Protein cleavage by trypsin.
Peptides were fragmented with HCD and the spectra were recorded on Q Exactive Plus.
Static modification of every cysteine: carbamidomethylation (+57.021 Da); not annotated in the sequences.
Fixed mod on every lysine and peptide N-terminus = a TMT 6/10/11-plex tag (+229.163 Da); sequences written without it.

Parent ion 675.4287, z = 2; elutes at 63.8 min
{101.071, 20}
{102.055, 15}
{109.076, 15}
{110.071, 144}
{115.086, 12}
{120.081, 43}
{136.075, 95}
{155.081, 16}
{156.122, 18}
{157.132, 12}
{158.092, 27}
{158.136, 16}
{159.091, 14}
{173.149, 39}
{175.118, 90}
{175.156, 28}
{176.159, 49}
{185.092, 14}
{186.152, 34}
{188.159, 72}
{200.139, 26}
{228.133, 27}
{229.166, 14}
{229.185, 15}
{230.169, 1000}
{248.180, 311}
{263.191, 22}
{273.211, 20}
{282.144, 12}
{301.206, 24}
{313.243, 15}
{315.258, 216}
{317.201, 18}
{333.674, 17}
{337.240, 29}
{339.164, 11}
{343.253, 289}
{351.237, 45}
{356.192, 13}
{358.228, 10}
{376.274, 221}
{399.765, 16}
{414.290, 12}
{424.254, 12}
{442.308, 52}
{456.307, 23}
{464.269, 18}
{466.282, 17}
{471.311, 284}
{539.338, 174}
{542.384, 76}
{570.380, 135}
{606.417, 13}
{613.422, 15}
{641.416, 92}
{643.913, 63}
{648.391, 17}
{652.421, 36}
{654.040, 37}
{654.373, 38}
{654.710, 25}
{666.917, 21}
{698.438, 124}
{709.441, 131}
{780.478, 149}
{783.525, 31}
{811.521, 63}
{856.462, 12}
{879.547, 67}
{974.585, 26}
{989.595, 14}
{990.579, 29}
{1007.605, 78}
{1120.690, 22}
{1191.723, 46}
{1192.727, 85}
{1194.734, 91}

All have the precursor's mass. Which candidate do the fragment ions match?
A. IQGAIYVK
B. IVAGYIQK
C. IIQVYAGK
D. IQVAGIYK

Best fit: D
Series b and y, matched ions: 6 for A, 6 for B, 4 for C and 14 for D.

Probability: 99%
Ion assignments: 376.274: y1+ +K, 539.338: y2+ +Y, 652.421: y3+ +I, 709.441: y4+ +G, 780.478: y5+ +A, 879.547: y6+ +V, 1007.605: y7+ +Q, 343.253: b1+ +I, 471.311: b2+ +Q, 570.380: b3+ +V, 641.416: b4+ +A, 698.438: b5+ +G, 811.521: b6+ +I, 974.585: b7+ +Y, 990.579: y7-NH3+, 315.258: a1+, 542.384: a3+, 613.422: a4+, 783.525: a6+, 666.917: precursor-NH3++, 200.139: int(QV-CO), 228.133: int(QV), 356.192: int(QVAG), 101.071: imm(Q), 136.075: imm(Y), 230.169: intact tag